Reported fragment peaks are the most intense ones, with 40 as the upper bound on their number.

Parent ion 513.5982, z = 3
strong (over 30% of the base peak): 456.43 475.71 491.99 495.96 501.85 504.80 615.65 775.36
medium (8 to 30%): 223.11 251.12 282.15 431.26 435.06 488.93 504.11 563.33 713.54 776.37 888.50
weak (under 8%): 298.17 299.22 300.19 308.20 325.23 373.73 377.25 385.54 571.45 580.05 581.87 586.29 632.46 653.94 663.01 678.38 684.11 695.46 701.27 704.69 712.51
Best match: ITR(+6)PGNTDDPSGGNK(+4)
ID confidence: 99%
Modified residues: a heavy SILAC label on R3 and a SILAC label on K15 | Monoisotopic mass: 1537.7730 Da | Mass error: -0.1 ppm | Bond coverage: 7 of 14 | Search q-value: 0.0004 | Observed mass: 1537.773 Da
Fragment ions: 563.33 y6; 282.15 y6++; 678.38 y7; 504.80 y10++; 581.87 y12++; 663.01 y13++; 713.54 y14++; 377.25 b3; 373.73 b7++; 431.26 b8++; 488.93 b9++; 495.96 y10-H2O++; 653.94 y13-H2O++

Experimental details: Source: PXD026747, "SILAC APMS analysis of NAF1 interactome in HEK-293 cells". The material is from Homo sapiens. Protein digestion was performed with trypsin. The instrument was LTQ Orbitrap Elite. MS2 resolution: low (0.5 m/z tolerance).